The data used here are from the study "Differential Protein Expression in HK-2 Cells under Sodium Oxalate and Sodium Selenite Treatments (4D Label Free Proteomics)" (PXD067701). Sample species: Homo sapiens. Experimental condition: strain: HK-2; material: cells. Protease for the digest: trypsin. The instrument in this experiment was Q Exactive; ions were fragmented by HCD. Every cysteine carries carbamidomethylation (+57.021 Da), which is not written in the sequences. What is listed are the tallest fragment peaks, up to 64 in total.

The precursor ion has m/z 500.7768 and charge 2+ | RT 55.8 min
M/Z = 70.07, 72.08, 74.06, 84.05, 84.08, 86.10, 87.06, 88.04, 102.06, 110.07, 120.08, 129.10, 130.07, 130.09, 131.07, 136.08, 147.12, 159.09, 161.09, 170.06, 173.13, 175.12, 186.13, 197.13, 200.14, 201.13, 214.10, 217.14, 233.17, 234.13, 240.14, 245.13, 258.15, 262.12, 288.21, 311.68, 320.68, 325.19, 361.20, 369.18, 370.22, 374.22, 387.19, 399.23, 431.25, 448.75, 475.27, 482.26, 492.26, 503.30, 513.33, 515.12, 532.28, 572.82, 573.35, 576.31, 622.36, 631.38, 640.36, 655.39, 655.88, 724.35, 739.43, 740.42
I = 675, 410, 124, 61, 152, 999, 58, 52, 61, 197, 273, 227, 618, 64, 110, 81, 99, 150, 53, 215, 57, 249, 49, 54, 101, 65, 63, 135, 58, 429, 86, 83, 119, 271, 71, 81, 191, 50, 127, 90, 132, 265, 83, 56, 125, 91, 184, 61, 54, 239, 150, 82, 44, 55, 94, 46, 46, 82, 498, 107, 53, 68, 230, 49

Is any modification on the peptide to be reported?
None to report.

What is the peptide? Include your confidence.
NFVHTNLR
Est. probability: 98%
Lower-ranked matches: n/a

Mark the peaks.
72.08 (imm(V)) | 74.06 (imm(T)) | 86.10 (imm(L/I)) | 87.06 (a1) | 110.07 (imm(H)) | 120.08 (imm(F)) | 175.12 (y1) | 234.13 (a2) | 262.12 (b2) | 288.21 (y2) | 311.68 (y5-H2O²⁺) | 320.68 (y5²⁺) | 361.20 (b3) | 370.22 (y6²⁺) | 492.26 (p-NH3²⁺) | 503.30 (y4) | 622.36 (y5-H2O) | 640.36 (y5) | 739.43 (y6)

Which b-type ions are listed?
b2 and b3.

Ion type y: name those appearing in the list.
y1, y2, y4, y5 and y6.